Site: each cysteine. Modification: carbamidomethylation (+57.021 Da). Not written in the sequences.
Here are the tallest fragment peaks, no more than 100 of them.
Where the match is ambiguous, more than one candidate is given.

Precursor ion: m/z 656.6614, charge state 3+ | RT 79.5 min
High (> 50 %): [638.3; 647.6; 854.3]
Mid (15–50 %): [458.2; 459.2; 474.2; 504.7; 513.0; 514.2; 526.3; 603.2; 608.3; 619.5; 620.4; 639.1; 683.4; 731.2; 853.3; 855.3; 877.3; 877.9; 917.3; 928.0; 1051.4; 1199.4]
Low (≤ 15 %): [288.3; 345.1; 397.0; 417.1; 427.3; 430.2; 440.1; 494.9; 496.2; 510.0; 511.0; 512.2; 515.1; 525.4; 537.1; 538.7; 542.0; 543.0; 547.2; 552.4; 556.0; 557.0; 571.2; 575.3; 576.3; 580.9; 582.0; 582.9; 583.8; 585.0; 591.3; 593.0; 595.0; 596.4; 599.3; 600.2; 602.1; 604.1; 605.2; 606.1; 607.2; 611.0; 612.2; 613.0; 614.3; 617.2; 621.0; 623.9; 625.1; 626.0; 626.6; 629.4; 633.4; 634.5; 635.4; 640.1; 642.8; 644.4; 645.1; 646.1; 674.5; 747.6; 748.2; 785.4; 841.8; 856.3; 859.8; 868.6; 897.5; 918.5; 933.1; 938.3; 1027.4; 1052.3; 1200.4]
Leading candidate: ITAIDTHWIWQEGNQR
Conf.: 0.99
Molecular formula: C88H130N26O26
Monoisotopic mass: 1966.9650 Da
Error: -1.3 ppm
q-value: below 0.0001
Protein: Glucarate dehydratase (gudD, P0AES3)
Position in protein: 362-377
Neutral mass: 1966.962 Da
Fragment annotation: y3+ +NQR at 417.1 | y4+ +G at 474.2 | y5+ +E at 603.2 | y6+ +Q at 731.2 | y7+ +W at 917.3 | y7++ at 459.2 | y12++ at 785.4 | y13++ +I at 841.8 | y14++ +A at 877.3 | y15++ +T at 928.0 | b8+ at 938.3 | b9+ +I at 1051.4 | b9++ at 526.3 | b10++ +W at 619.5 | b11++ +Q at 683.4 | b15++ at 897.5 | y5+ isotope at 604.1 | b9+ isotope at 1052.3

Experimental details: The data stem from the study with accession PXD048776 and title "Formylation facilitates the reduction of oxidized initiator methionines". Sample: Escherichia coli. Conditions of this sample: method: C18 nanoLC, Orbitrap Fusion Lumos, positive mode, DDA CID. Proteins were subjected to digestion with trypsin. The spectra were recorded with CID fragmentation. The fragment scans are low resolution (about ±0.5 m/z).